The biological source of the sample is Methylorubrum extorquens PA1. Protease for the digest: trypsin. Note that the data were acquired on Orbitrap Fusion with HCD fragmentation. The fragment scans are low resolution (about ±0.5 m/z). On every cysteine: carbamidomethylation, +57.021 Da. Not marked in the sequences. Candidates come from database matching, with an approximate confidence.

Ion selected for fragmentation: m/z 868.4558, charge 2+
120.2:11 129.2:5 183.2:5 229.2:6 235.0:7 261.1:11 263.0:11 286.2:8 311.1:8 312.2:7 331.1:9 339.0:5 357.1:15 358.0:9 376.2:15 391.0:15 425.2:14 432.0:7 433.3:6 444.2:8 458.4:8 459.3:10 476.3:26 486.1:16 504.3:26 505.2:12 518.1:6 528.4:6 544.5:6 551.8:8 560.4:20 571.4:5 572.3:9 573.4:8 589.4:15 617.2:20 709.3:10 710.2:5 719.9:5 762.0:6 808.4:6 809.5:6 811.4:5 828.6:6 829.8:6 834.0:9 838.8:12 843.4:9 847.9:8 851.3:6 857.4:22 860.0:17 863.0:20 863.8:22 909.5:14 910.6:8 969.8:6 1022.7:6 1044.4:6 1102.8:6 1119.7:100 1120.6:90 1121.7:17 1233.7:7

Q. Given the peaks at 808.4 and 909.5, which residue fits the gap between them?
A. Between the peaks lies a gap of 101.1, matching threonine (T), for which the residue mass is 101.0.

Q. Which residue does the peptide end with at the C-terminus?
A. Arginine, i.e. R.

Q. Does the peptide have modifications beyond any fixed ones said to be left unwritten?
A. Nope.

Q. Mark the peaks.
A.
| m/z | ion |
|---|---|
| 432.0 | y3 |
| 709.3 | y5 |
| 808.4 | y6 |
| 909.5 | y7 |
| 1022.7 | y8 |
| 1119.7 | y9 |
| 560.4 | y9^2 |
| 129.2 | b2 |
| 357.1 | b4 |
| 504.3 | b5 |
| 617.2 | b6 |
| 286.2 | y2-18 |
| 339.0 | b4-18 |
| 486.1 | b5-18 |
| 809.5 | b8-18 |
| 476.3 | a5 |
| 589.4 | a6 |
| 120.2 | immonium F |
| 710.2 | y5+i |
| 1120.6 | y9+i |

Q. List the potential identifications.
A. AGIDFLPLTVNYQER
Match probability: 0.99

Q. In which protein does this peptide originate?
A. Polyribonucleotide nucleotidyltransferase (pnp, A9W8P8), residues 52 to 66.

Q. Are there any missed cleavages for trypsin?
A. Zero.

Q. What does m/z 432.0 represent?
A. The peak at m/z 432.0 is assigned to y3, which represents the last 3 residues (QER), charge 1+.

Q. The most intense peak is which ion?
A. mz=1119.7; ion=y9; description=the last 9 residues (PLTVNYQER), charge 1+